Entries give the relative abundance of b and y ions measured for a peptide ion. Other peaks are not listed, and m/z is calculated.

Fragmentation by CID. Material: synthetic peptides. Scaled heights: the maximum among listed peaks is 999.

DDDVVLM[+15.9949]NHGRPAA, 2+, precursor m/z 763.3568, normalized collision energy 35
231.0612:29 <b2>
258.1448:101 <y3>
346.0881:275 <b3>
414.2459:217 <y4>
435.2060:58 <y8^2+>
445.1565:290 <b4>
471.2674:999 <y5>
491.7480:159 <y9^2+>
541.2822:420 <y10^2+>
544.2249:290 <b5>
556.7375:14 <b10^2+>
590.8164:420 <y11^2+>
608.3263:319 <y6>
634.7880:550 <b11^2+>
648.3299:608 <y12^2+>
657.3090:130 <b6>
683.3145:116 <b12^2+>
705.8433:492 <y13^2+>
718.8330:652 <b13^2+>
722.3693:709 <y7>
804.3444:87 <b7>
869.4047:492 <y8>
918.3873:232 <b8>
982.4887:666 <y9>
1055.4463:246 <b9>
1081.5571:290 <y10>
1112.4677:130 <b10>
1268.5688:405 <b11>

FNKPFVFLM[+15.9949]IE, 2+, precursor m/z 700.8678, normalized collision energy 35
261.1445:280 <y2>
262.1186:90 <b2>
390.2136:220 <b3>
408.1799:360 <y3>
487.2664:30 <b4>
521.2640:470 <y4>
570.3121:50 <y9^2+>
570.7991:220 <b9^2+>
627.3336:500 <y10^2+>
634.3348:200 <b5>
668.3324:999 <y5>
733.4032:979 <b6>
767.4008:140 <y6>
880.4716:509 <b7>
914.4692:40 <y7>
993.5557:450 <b8>
1011.5220:789 <y8>
1139.6169:150 <y9>
1140.5911:619 <b9>
1253.6599:50 <y10>

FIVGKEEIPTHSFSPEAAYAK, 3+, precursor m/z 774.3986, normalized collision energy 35
261.1598:140 <b2>
262.1474:30 <y5^2+>
360.2282:70 <b3>
375.1951:20 <y7^2+>
381.2133:60 <y3>
402.2185:20 <b7^2+>
417.2496:50 <b4>
418.7111:20 <y8^2+>
452.2504:40 <y4>
458.7606:40 <b8^2+>
507.2870:20 <b9^2+>
523.2875:80 <y5>
535.7613:20 <y10^2+>
545.3446:80 <b5>
557.8108:40 <b10^2+>
604.2908:350 <y11^2+>
626.3402:170 <b11^2+>
652.3301:40 <y6>
654.8146:110 <y12^2+>
669.8563:310 <b12^2+>
674.3872:150 <b6>
703.3409:340 <y13^2+>
743.3904:260 <b13^2+>
749.3828:380 <y7>
759.8830:839 <y14^2+>
786.9065:90 <b14^2+>
803.4298:280 <b7>
824.4043:90 <y15^2+>
835.4329:20 <b15^2+>
836.4149:350 <y8>
888.9256:250 <y16^2+>
899.9542:110 <b16^2+>
916.5139:430 <b8>
935.4727:100 <b17^2+>
952.9731:70 <y17^2+>
970.9913:310 <b18^2+>
981.4838:689 <y18^2+>
983.4833:410 <y9>
1013.5666:80 <b9>
1031.0181:999 <y19^2+>
1052.5229:90 <b19^2+>
1070.5153:549 <y10>
1088.0415:170 <b20^2+>
1114.6143:170 <b10>
1207.5742:60 <y11>
1251.6732:20 <b11>
1308.6219:20 <y12>
1405.6747:80 <y13>
1518.7587:20 <y14>

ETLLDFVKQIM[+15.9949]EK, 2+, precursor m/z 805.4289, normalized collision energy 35
344.1816:125 <b3>
423.1908:312 <y3>
457.2657:62 <b4>
519.7863:125 <y8^2+>
536.2748:312 <y4>
537.7951:62 <b9^2+>
572.2926:187 <b5>
577.2997:187 <y9^2+>
633.8417:437 <y10^2+>
664.3334:562 <y5>
690.3838:500 <y11^2+>
719.3610:187 <b6>
740.9077:375 <y12^2+>
792.4284:999 <y6>
818.4294:187 <b7>
891.4968:500 <y7>
1038.5652:874 <y8>
1074.5830:187 <b9>
1153.5922:874 <y9>
1187.6670:312 <b10>
1266.6763:187 <y10>
1334.7024:125 <b11>
1463.7450:187 <b12>

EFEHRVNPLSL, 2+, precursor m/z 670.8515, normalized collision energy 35
219.1339:30 <y2>
277.1183:10 <b2>
350.1641:20 <b5^2+>
406.1609:20 <b3>
429.2708:340 <y4>
456.7198:80 <b7^2+>
468.2747:60 <y8^2+>
505.2462:250 <b8^2+>
532.7960:60 <y9^2+>
543.2198:120 <b4>
561.7881:599 <b9^2+>
605.3042:999 <b10^2+>
606.3302:210 <y10^2+>
642.3821:60 <y6>
699.3209:60 <b5>
798.3893:190 <b6>
912.4323:430 <b7>
935.5421:80 <y8>
1064.5847:30 <y9>
1122.5691:20 <b9>